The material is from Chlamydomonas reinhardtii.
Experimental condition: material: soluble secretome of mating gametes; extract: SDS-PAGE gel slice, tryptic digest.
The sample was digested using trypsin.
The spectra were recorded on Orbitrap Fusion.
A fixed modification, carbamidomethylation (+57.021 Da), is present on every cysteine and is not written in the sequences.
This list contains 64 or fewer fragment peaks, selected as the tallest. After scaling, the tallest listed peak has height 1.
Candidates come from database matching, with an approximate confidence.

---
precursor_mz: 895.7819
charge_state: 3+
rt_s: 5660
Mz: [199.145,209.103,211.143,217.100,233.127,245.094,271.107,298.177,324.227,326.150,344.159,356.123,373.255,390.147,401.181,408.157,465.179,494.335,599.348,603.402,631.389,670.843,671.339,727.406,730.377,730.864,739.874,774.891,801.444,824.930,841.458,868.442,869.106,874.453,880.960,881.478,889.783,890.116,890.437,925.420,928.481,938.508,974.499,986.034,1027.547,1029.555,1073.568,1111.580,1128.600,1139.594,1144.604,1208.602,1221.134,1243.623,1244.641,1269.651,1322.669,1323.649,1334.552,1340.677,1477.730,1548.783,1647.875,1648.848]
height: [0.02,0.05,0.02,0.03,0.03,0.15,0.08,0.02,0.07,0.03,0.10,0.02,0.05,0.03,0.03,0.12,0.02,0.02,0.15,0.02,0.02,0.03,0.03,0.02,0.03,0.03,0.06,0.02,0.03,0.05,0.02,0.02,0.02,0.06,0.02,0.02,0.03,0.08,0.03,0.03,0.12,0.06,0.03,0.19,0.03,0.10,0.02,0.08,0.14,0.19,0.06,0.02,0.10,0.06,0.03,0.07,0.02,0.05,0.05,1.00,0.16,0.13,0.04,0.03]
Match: M[Oxidation]PYGYSPLLVAHPDTVSNQPEVVR (prob. 99%)
Molecular formula: C120H185N31O37S; Mass error: -1.1 ppm; Share of listed intensity explained: 86%; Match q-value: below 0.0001; Species: Chlamydomonas reinhardtii; Observed mass: 2684.324 Da; Order taken from the database: P7-L8, L9-V10, P20-E21, V22-R24
What each peak is: {"y3 +VVR": 373.26, "y5 +PE": 599.35, "y6 +Q": 727.41, "y7 +N": 841.46, "y8 +S": 928.48, "y9 +V": 1027.55, "y10 +T": 1128.60, "y11 +D": 1243.62, "y12 +P": 1340.68, "y12++": 670.84, "y13 +H": 1477.73, "y14 +A": 1548.78, "y14++": 774.89, "y16++ +LV": 880.96, "y18++ +PL": 986.03, "y19++ +S": 1029.56, "y21++ +GY": 1139.59, "y22++ +Y": 1221.13, "y23++ +P": 1269.65, "b2 +M[Oxidation]P": 245.09, "b3 +Y": 408.16, "b4 +G": 465.18, "b8": 925.42, "b11 +LVA": 1208.60, "y10-NH3": 1111.58, "y12-H2O": 1322.67, "y12-NH3": 1323.65, "y13-NH3++": 730.86, "b3-CH4SO": 344.16, "b3-H2O": 390.15, "b4-CH4SO": 401.18, "b9-CH4SO": 974.50, "b10-CH4SO": 1073.57, "b11-CH4SO": 1144.60, "a2": 217.10, "prec-CH4SO+++": 874.45, "prec-H2O+++": 889.78, "prec-NH3+++": 890.12, "int. VV": 199.15, "int. AH": 209.10, "int. PL": 211.14, "int. SPL": 298.18, "int. PLL": 324.23, "int. PLLVA": 494.34, "int. PLLVAH": 631.39, "y12++ isotope": 671.34}